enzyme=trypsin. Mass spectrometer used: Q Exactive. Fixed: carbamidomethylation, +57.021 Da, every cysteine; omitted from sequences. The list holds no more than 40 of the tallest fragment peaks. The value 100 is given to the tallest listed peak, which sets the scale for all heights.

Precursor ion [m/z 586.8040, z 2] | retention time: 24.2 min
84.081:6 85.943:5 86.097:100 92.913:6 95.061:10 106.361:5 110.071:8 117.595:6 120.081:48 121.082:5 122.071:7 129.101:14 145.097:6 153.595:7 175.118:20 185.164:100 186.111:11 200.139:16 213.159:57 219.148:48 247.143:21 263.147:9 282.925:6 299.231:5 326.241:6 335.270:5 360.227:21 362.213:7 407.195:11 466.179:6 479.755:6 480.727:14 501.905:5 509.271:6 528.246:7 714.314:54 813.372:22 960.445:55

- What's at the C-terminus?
  Arginine, symbol R.

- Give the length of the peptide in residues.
  10 residues.

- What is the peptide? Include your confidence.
  IVFVEGHSER
Estimated probability: 99%

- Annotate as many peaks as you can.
  86.097 [imm L/I] | 185.164 [a2] | 213.159 [b2] | 960.445 [y8] | 714.314 [y6] | 120.081 [imm F] | 219.148 [internal-VF-CO] | 813.372 [y7] | 247.143 [internal-VF] | 360.227 [b3] | 175.118 [y1] | 480.727 [y8^2+] | 407.195 [y7^2+] | 110.071 [imm H] | 528.246 [y4] | 121.082 [imm F 13C]

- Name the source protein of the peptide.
  Uncharacterized protein (NITMOv2_1173, A0A0K2G9R6), residues 209 to 218.